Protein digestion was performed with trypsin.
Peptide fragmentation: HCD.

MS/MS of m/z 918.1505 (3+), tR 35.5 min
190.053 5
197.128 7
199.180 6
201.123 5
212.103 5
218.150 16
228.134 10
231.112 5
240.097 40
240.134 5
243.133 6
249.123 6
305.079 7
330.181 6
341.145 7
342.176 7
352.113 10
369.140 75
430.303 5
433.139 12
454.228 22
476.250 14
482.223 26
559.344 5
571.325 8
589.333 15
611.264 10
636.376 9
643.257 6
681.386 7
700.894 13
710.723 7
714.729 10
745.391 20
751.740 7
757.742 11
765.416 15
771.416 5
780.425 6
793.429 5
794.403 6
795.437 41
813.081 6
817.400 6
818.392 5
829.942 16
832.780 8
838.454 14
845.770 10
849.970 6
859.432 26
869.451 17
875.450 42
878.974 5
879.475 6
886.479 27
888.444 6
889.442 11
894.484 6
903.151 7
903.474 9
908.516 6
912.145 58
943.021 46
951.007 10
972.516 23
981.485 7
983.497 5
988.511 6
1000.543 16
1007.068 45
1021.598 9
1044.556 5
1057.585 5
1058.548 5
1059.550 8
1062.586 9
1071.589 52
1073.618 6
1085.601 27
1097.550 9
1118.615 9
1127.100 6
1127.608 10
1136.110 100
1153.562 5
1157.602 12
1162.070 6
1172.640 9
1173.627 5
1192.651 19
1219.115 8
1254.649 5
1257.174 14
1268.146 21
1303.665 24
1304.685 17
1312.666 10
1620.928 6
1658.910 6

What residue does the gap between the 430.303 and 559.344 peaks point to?
Between the peaks lies a gap of 129.041, matching glutamate (E), for which the residue mass is 129.043.

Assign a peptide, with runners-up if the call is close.
(pyro)-QQEIEEKLIEEETARRVEELVAK
Estimated confidence: near certain

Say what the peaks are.
201.123 -> y2-NH3 | 212.103 -> a2 | 218.150 -> y2 | 240.097 -> b2 | 243.133 -> int. EI | 341.145 -> a3 | 352.113 -> b3-NH3 | 369.140 -> b3 | 430.303 -> y4 | 454.228 -> a4 | 482.223 -> b4 | 559.344 -> y5 | 611.264 -> b5 | 636.376 -> y11(2+) | 700.894 -> y12(2+) | 765.416 -> y13(2+) | 795.437 -> y20(3+) | 818.392 -> b14-H2O(2+) | 829.942 -> y14(2+) | 838.454 -> y21(3+) | 886.479 -> y15(2+) | 912.145 -> prec-H2O(3+) | 943.021 -> y16(2+) | 981.485 -> b8 | 983.497 -> b16(2+) | 1007.068 -> y17(2+) | 1062.586 -> y18-H2O(2+) | 1071.589 -> y18(2+) | 1097.550 -> b18(2+) | 1127.100 -> y19-H2O(2+) | 1127.608 -> y19-NH3(2+) | 1136.110 -> y19(2+) | 1153.562 -> b19-NH3(2+) | 1162.070 -> b19(2+) | 1192.651 -> y20(2+) | 1257.174 -> y21(2+) | 1268.146 -> b21(2+) | 1303.665 -> b22(2+)
Probable second peptide in the scan: FTVQIPPSQSTPVKPVPATTAVQNVLINPSM(ox)IGPK (4+), giving 249.123 -> b2 | 476.250 -> b4 | 589.333 -> b5 | 745.391 -> y7 | 859.432 -> y8 | 972.516 -> y9 | 1085.601 -> y10